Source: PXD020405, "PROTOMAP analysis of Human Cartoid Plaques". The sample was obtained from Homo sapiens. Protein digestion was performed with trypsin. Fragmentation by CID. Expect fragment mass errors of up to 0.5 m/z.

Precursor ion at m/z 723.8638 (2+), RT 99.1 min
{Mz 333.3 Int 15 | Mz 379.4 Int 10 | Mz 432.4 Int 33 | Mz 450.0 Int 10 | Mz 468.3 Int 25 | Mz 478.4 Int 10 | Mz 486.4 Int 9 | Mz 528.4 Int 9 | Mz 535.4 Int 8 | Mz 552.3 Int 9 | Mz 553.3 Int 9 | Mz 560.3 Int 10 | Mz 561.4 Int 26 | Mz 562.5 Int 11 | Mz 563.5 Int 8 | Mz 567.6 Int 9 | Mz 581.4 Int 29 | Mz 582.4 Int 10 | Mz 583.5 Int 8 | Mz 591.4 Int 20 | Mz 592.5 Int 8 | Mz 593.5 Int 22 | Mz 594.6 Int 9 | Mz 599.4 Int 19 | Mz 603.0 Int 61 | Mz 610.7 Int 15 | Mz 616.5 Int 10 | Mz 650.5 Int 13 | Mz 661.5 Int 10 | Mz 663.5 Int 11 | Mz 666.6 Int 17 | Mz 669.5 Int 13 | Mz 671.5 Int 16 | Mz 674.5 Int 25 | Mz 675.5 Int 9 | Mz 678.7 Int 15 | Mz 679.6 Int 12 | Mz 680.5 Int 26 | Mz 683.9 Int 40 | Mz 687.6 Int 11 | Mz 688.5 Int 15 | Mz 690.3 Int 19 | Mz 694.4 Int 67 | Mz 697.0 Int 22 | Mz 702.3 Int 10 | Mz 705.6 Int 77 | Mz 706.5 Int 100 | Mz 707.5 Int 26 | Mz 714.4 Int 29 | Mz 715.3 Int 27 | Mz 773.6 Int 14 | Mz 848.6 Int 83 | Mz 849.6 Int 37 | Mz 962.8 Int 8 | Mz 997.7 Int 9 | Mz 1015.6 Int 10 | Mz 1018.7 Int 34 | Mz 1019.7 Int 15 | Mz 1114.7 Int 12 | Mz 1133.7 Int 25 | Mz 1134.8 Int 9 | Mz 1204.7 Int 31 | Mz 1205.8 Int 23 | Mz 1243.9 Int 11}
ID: EIADGLC[+71.0371]LEVEGK (prob. 90%)
Modified residues: propionamide on C7 | Explained intensity: 42% | Backbone bonds with an ion: 9 of 12 | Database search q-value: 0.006 | Protein: Translationally-controlled tumor protein (TPT1, P13693) | Taxon: Homo sapiens | Precursor neutral mass: 1445.713 Da | Order taken from the database: E1-I2, E11-K13
Interpreted peaks: 848.6 -> y7+; 603.0 -> y11++; 849.6 -> y7+ isotope; 1018.7 -> y9+; 432.4 -> y4+; 1204.7 -> y11+; 581.4 -> b6-H2O+; 561.4 -> y5+; 468.3 -> b5-H2O+; 674.5 -> y6+; 1133.7 -> y10+; 1205.8 -> y11+ isotope; 599.4 -> b6+; 1019.7 -> y9+ isotope; 333.3 -> y3+; 773.6 -> b7+; 1114.7 -> b10+; 562.5 -> y5+ isotope; 582.4 -> b6-H2O+ isotope; 1015.6 -> b9+; 1134.8 -> y10+ isotope; 675.5 -> y6+ isotope; 486.4 -> b5+; 567.6 -> y10++